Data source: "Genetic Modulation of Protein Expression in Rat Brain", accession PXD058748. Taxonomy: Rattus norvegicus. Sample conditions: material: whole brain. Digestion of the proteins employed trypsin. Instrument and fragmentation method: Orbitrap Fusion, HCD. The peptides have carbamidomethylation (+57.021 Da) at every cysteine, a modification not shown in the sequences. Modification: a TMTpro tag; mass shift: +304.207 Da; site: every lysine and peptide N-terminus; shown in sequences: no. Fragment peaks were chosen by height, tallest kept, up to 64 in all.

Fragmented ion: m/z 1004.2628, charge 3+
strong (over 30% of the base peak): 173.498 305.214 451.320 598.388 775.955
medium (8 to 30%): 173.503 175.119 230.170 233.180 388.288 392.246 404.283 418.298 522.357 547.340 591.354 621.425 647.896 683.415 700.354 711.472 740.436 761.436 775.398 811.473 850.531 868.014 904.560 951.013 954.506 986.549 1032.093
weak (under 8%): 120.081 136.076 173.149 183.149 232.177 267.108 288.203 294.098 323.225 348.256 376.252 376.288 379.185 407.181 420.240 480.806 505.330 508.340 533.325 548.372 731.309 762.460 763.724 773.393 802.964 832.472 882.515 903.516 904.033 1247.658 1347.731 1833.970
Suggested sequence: SKLEDIANAALAANAVTQVAK
Chance of being right: 0.99
Modified residues: only the fixed ones | Formula: C114[13C]21H231N29[15N]6O40 | Error: +0.7 ppm | Bond coverage: 12 of 20 | Taxon: Rattus norvegicus | Neutral mass: 3009.767 Da | Residues whose order the peaks leave open: K2-D5, A12-V16, T17-Q18
Matched peaks: y1 (451.320), y2 (522.357), y3 (621.425), y5 (850.531), b1 (392.246), b5++ (591.354), b6++ (647.896), b7++ (683.415), b8++ (740.436), b9++ (775.955), b10++ (811.473), b11++ (868.014), y2-NH3 (505.330), b10-NH3++ (802.964), intact tag (305.214)